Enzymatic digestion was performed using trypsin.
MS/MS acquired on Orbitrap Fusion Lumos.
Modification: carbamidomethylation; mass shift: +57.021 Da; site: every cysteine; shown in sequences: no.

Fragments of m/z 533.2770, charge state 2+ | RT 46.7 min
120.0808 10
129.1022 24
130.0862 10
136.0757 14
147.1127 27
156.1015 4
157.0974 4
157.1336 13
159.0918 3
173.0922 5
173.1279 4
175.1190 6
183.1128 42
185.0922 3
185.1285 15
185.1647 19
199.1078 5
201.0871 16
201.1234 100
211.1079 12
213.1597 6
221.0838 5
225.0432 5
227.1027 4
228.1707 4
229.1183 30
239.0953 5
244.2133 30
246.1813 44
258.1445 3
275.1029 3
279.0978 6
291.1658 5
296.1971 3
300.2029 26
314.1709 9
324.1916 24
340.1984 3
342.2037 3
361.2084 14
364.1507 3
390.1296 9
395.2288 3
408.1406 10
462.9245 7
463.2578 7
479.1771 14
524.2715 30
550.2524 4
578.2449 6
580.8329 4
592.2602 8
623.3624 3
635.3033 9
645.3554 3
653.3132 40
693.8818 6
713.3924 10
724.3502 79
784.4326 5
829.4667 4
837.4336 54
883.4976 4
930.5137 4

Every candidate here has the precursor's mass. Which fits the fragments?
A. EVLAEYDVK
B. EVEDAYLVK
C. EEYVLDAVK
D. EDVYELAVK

EVLAEYDVK, choice A.

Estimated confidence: 0.99
Matched peaks:
m/z 201.1234: a2
m/z 724.3502: y6
m/z 837.4336: y7
m/z 246.1813: y2
m/z 653.3132: y5
m/z 524.2715: y4
m/z 229.1183: b2
m/z 147.1127: y1
m/z 324.1916: b3-H2O
m/z 129.1022: y1-H2O
m/z 185.1647: internal VL-CO
m/z 201.0871: internal AE
m/z 185.1285: internal LA
m/z 361.2084: y3
m/z 479.1771: internal AEYD
m/z 136.0757: imm Y
m/z 157.1336: internal LA-CO
m/z 211.1079: b2-H2O
m/z 130.0862: y1-NH3
m/z 408.1406: internal EYD
m/z 314.1709: internal LAE
m/z 390.1296: internal EYD-H2O
m/z 635.3033: y5-H2O
m/z 213.1597: internal VL
m/z 279.0978: internal YD
m/z 173.0922: internal AE-CO
m/z 228.1707: y2-H2O
m/z 342.2037: b3
m/z 395.2288: b4-H2O
m/z 364.1507: internal AEY